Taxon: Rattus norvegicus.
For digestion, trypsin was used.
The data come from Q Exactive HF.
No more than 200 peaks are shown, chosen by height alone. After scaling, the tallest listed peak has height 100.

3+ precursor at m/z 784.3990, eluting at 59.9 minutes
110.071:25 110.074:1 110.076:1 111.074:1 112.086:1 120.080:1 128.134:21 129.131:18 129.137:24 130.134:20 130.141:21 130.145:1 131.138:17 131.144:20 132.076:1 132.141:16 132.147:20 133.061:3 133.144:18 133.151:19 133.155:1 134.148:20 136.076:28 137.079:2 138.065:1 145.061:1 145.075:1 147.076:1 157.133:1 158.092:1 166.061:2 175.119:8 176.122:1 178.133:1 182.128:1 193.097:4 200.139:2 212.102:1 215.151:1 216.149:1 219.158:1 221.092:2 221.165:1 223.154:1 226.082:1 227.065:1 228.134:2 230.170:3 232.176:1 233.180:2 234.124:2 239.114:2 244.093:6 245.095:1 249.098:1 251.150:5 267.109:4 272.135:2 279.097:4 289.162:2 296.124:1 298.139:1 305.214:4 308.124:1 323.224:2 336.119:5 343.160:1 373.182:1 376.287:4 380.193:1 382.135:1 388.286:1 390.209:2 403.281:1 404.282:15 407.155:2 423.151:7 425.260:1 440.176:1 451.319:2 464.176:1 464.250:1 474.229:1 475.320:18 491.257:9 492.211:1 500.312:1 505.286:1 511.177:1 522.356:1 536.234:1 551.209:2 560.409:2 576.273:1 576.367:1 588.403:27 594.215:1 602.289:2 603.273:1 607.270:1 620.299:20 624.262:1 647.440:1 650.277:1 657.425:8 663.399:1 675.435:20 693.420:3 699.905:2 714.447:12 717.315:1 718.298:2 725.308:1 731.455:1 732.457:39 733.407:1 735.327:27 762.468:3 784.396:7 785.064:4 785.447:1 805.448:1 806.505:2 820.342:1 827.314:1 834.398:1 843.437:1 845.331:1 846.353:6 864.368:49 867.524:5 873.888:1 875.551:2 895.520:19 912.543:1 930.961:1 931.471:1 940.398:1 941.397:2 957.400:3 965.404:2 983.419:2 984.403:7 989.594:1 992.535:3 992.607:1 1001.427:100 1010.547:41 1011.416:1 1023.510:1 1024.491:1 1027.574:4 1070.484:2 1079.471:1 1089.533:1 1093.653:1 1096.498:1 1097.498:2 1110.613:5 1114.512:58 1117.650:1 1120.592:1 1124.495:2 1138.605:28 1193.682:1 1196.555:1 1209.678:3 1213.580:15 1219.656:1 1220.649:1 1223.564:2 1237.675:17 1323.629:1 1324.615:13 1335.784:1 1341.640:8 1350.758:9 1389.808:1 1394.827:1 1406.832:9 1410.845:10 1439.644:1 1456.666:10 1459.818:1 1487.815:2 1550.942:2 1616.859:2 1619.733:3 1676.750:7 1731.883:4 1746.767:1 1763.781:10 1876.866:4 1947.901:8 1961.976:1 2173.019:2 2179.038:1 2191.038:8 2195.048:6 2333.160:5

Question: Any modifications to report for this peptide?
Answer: Yes, report a TMTpro tag on the N-terminus.

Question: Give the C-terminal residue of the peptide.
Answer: Arginine (R)

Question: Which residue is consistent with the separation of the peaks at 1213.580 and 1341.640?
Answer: The gap amounts to 128.060; the matching residue is glutamine (Q) at residue mass 128.059.

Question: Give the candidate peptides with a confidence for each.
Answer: [TMTpro]-VALSGYDQVLHEDETTNR - very high

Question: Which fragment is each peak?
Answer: 175.119 [y1]; 289.162 [y2]; 390.209 [y3]; 491.257 [y4]; 620.299 [y5]; 735.327 [y6]; 864.368 [y7]; 1001.427 [y8]; 1114.512 [y9]; 1213.580 [y10]; 1341.640 [y11]; 1456.666 [y12]; 1619.733 [y13]; 1676.750 [y14]; 1763.781 [y15]; 1876.866 [y16]; 1947.901 [y17]; 404.282 [b1]; 475.320 [b2]; 588.403 [b3]; 675.435 [b4]; 732.457 [b5]; 895.520 [b6]; 1010.547 [b7]; 1138.605 [b8]; 1237.675 [b9]; 1350.758 [b10]; 1487.815 [b11]; 1616.859 [b12]; 1731.883 [b13]; 930.961 [b14 2+]; 1961.976 [b15]; 158.092 [y1-NH3]; 272.135 [y2-NH3]; 373.182 [y3-NH3]; 474.229 [y4-NH3]; 602.289 [y5-H2O]; 603.273 [y5-NH3]; 717.315 [y6-H2O]; 718.298 [y6-NH3]; 846.353 [y7-H2O]; 983.419 [y8-H2O]; 984.403 [y8-NH3]; 492.211 [y8-H2O 2+]; 1096.498 [y9-H2O]; 1196.555 [y10-NH3]; 1323.629 [y11-H2O]; 1324.615 [y11-NH3]; 1439.644 [y12-NH3]; 1746.767 [y15-NH3]; 873.888 [y15-NH3 2+]; 657.425 [b4-H2O]; 714.447 [b5-H2O]; 992.535 [b7-H2O]; 1120.592 [b8-H2O]; 1219.656 [b9-H2O]; 1220.649 [b9-NH3]; 1023.510 [b16-NH3 2+]; 376.287 [a1]; 560.409 [a3]; 647.440 [a4]; 867.524 [a6]; 1110.613 [a8]; 1209.678 [a9]; 1459.818 [a11]; 784.396 [precursor 3+]; 145.061 [int SG]; 193.097 [int GY-CO]; 200.139 [int QV-CO]; 221.092 [int GY]; 223.154 [int LH-CO]; 228.134 [int QV]; 239.114 [int HE-CO]; 244.093 [int DQ]; 249.098 [int HE-H2O]; 251.150 [int LH]; 267.109 [int HE]; 279.097 [int YD]; 308.124 [int SGY]; 336.119 [int GYD]; 343.160 [int DQV]; 380.193 [int LHE]; 382.135 [int HED]; 407.155 [int YDQ]; 423.151 [int SGYD]; 464.176 [int GYDQ]; 511.177 [int HEDE]; 110.071 [immonium H]; 112.086 [immonium R-NH3]; 136.076 [immonium Y]; 305.214 [cleaved tag]; 128.134 [reporter]; 129.131 [reporter]; 129.137 [reporter]; 130.134 [reporter]; 130.141 [reporter]; 130.145 [reporter]; 131.138 [reporter]; 131.144 [reporter]; 132.141 [reporter]; 132.147 [reporter]; 133.144 [reporter]; 133.151 [reporter]; 133.155 [reporter]; 134.148 [reporter]; 111.074 [immonium H isotope]; 137.079 [immonium Y isotope]; 176.122 [y1 isotope]; 245.095 [int DQ isotope]; 931.471 [b14 2+ isotope]

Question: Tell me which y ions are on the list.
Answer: y1, y2, y3, y4, y5, y6, y7, y8, y9, y10, y11, y12, y13, y14, y15, y16 and y17.

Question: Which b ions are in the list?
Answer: b1, b2, b3, b4, b5, b6, b7, b8, b9, b10, b11, b12, b13, b14 and b15.